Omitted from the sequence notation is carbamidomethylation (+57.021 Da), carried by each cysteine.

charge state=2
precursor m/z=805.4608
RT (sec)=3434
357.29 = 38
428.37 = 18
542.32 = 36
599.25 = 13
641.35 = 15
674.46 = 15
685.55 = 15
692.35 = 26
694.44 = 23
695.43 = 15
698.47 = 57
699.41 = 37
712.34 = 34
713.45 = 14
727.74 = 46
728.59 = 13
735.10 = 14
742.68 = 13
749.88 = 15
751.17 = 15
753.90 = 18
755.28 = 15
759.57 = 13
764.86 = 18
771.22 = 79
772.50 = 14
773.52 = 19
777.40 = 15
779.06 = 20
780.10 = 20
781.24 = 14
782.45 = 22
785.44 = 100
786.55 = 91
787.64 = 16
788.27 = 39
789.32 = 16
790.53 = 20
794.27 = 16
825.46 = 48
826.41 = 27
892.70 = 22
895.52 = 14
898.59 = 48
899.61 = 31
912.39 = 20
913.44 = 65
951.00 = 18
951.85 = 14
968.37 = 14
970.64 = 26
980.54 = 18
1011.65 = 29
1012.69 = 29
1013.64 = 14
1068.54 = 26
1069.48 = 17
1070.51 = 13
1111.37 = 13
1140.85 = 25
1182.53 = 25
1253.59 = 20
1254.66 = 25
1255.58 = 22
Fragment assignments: 357.29 = y3, 428.37 = y4, 542.32 = y5, 641.35 = y6, 698.47 = y7, 785.44 = y8, 898.59 = y9, 1011.65 = y10, 1254.66 = y12, 727.74 = y15(2+), 599.25 = b7, 712.34 = b8, 825.46 = b9, 912.39 = b10, 1068.54 = b12, 1182.53 = b13, 1253.59 = b14, 895.52 = b10-NH3, 713.45 = b8+i, 826.41 = b9+i, 899.61 = y9+i, 1069.48 = b12+i, 1255.58 = y12+i
Peptide call: GVAAGDQLISGVNAPIK
Chance of being right: 99%
Formula: C70H120N20O23; Calculated mass: 1608.8835 Da; Precursor mass error: +14.6 ppm; Explained intensity: 44%; Observed mass: 1608.907 Da; Residues whose order the peaks leave open: G1-V2, A3-G5, D6-Q7, P15-K17

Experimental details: The proteins were cleaved with trypsin. Mass spectrometer: Orbitrap Fusion. Fragmentation method: CID. Fragment tolerance: 0.5 m/z.